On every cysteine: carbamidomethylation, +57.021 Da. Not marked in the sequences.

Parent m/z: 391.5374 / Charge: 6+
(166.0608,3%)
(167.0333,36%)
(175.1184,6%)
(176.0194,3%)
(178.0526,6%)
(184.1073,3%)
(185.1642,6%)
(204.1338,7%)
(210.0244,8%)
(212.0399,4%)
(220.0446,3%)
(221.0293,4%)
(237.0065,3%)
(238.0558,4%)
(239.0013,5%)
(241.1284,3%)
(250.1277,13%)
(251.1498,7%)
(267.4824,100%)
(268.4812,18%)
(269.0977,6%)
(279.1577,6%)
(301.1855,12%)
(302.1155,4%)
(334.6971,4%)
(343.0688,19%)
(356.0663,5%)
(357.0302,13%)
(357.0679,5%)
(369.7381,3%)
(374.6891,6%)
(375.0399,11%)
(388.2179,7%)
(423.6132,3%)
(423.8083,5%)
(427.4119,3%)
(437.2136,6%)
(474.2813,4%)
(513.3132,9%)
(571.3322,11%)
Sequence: VLHEGLHNHHTEKSLSHSPGK (60%)
Interpreted peaks:
(166.0608,3%) = ?
(167.0333,36%) = ?
(175.1184,6%) = ?
(176.0194,3%) = ?
(178.0526,6%) = ?
(184.1073,3%) = ?
(185.1642,6%) = a2
(204.1338,7%) = y2
(210.0244,8%) = ?
(212.0399,4%) = ?
(220.0446,3%) = ?
(221.0293,4%) = ?
(237.0065,3%) = ?
(238.0558,4%) = ?
(239.0013,5%) = ?
(241.1284,3%) = ?
(250.1277,13%) = ?
(251.1498,7%) = ?
(267.4824,100%) = ?
(268.4812,18%) = ?
(269.0977,6%) = ?
(279.1577,6%) = ?
(301.1855,12%) = y3
(302.1155,4%) = ?
(334.6971,4%) = ?
(343.0688,19%) = ?
(356.0663,5%) = ?
(357.0302,13%) = ?
(357.0679,5%) = ?
(369.7381,3%) = ?
(374.6891,6%) = ?
(375.0399,11%) = ?
(388.2179,7%) = y4
(423.6132,3%) = ?
(423.8083,5%) = ?
(427.4119,3%) = ?
(437.2136,6%) = ?
(474.2813,4%) = ?
(513.3132,9%) = ?
(571.3322,11%) = ?

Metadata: The study's record names Homo sapiens and Mus musculus. enzyme=trypsin. Instrument of acquisition: Q Exactive.